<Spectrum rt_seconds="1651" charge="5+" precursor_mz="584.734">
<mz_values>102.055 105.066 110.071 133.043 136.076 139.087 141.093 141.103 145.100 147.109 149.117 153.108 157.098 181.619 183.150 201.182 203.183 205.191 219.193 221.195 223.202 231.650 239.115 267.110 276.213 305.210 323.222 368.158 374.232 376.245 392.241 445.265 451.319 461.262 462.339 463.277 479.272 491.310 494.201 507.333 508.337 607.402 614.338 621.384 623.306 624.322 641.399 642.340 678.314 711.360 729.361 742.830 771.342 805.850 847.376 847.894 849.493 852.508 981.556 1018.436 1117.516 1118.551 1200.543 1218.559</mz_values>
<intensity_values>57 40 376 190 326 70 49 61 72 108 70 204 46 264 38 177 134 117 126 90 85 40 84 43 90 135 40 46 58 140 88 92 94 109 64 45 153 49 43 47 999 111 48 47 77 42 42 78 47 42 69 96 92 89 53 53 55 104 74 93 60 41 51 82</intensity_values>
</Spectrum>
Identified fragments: y1 +K[iTRAQ8plex] (451.32) | y5 (849.49) | y6++ +K[iTRAQ8plex] (641.40) | b1 +[iTRAQ8plex]-A (376.25) | b2 +S (463.28) | b3 +C[Carbamidomethyl] (623.31) | b2-H2O (445.27) | imm. E (102.06) | imm. C(cam) (133.04) | tag ion (305.21)
Suggested sequence: [iTRAQ8plex]-ASC[Carbamidomethyl]PLEK[iTRAQ8plex]EDK[iTRAQ8plex]PAETK[iTRAQ8plex]
Reliability: 0.90
Modified residues: an iTRAQ 8-plex tag on the N-terminus, carbamidomethylation on C3, an iTRAQ 8-plex tag on K7, an iTRAQ 8-plex tag on K10 and an iTRAQ 8-plex tag on K15; Elemental formula: C99[13C]28H215N31[15N]4O39S; Calculated monoisotopic mass: 2918.6458 Da; Cleavages seen: 6 of 14; Neutral mass: 2918.634 Da; Order taken from the database: P4-D9, P11-T14

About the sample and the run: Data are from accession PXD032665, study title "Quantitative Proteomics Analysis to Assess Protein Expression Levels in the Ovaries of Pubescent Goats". Source organism: Capra hircus. Sample details: strain: Anhui white goat; material: ovary; itraq mix: prepubertal and pubertal ovaries. Protease: trypsin. The data come from Q Exactive HF.